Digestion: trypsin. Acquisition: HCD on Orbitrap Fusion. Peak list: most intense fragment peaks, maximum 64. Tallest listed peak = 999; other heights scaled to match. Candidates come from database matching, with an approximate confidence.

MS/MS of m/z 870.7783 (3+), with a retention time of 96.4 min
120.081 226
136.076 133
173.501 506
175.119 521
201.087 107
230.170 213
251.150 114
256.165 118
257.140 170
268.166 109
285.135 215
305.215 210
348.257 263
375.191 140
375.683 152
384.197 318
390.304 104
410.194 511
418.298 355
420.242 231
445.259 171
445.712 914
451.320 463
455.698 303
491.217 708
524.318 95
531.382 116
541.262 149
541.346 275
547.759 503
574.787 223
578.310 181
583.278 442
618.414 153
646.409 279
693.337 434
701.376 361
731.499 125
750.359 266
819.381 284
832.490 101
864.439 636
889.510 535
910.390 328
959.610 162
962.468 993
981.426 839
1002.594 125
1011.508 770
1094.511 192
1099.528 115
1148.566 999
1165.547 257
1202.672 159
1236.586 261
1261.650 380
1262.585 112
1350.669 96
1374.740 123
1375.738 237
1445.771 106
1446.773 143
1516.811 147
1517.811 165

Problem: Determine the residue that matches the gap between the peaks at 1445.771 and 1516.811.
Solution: The separation is 71.040, consistent with alanine (A) at residue mass 71.037.

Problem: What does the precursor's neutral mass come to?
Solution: 2609.313 Da, which is the difference m/z − 1.00728 multiplied by 3.

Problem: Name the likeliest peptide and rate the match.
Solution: [TMTpro]-DGTDGC[Carbamidomethyl]ALAALIHFYC[Carbamidomethyl]PAVVR
P(correct): 0.99

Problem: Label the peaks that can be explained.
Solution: 120.081 is immonium F, 136.076 is immonium Y, 175.119 is y1, 251.150 is internal IH, 256.165 is internal ALA, 257.140 is internal HF-CO, 268.166 is internal PAV, 285.135 is internal HF, 305.215 is intact tag, 420.242 is b1, 524.318 is y5-NH3, 541.346 is y5, 574.787 is y9^2, 578.310 is b3, 693.337 is b4, 701.376 is y6, 750.359 is b5, 864.439 is y7, 910.390 is b6, 981.426 is b7, 1011.508 is y8, 1094.511 is b8, 1148.566 is y9, 1165.547 is b9, 1236.586 is b10, 1261.650 is y10, 1374.740 is y11, 1445.771 is y12, 1446.773 is y12 isotope, 1516.811 is y13, 1517.811 is y13 isotope
Further peaks fit a co-eluting peptide: [TMTpro]-LIDWGLAEFYHPGQEYNVR (3+, m/z 871.11): 531.382 is b2, 646.409 is b3, 832.490 is b4, 889.510 is b5, 962.468 is y8, 1002.594 is b6, 1099.528 is y9, 1202.672 is b8, 1262.585 is y10